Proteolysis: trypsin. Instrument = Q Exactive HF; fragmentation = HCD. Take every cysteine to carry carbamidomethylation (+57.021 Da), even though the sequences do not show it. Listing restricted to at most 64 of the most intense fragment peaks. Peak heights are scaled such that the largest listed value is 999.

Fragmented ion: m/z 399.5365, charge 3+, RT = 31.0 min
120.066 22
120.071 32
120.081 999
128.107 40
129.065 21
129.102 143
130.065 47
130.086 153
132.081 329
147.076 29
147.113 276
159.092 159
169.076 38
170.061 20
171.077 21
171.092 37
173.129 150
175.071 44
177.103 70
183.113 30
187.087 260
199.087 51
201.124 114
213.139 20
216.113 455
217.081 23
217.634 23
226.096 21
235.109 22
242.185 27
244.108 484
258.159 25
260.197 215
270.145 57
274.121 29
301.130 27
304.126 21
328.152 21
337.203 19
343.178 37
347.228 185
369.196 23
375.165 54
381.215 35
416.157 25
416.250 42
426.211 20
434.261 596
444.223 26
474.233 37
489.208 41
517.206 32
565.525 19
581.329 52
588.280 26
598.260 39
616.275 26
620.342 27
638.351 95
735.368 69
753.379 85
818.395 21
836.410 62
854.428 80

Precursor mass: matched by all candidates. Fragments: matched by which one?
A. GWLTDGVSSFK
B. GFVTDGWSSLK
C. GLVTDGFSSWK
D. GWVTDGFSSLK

The answer is GWVTDGFSSLK, option D. Ion matches (b and y): 3 for A, 6 for B, 1 for C and 13 for D.

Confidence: 0.99
Interpreted peaks: [(120.081, "imm(F)"), (129.102, "y1-H2O"), (130.086, "y1-NH3"), (147.076, "internal-SS-CO"), (147.113, "y1"), (159.092, "imm(W)"), (173.129, "internal-VT-CO"), (175.071, "internal-SS"), (183.113, "internal-VT-H2O"), (201.124, "internal-VT"), (216.113, "a2"), (217.081, "internal-TD"), (217.634, "y4^2"), (226.096, "b2-H2O"), (235.109, "internal-FS"), (242.185, "y2-H2O"), (244.108, "b2"), (260.197, "y2"), (343.178, "b3"), (347.228, "y3"), (416.250, "y4-H2O"), (426.211, "b4-H2O"), (434.261, "y4"), (444.223, "b4"), (581.329, "y5"), (588.280, "a6"), (598.260, "b6-H2O"), (616.275, "b6"), (620.342, "y6-H2O"), (638.351, "y6"), (735.368, "y7-H2O"), (753.379, "y7"), (836.410, "y8-H2O"), (854.428, "y8")]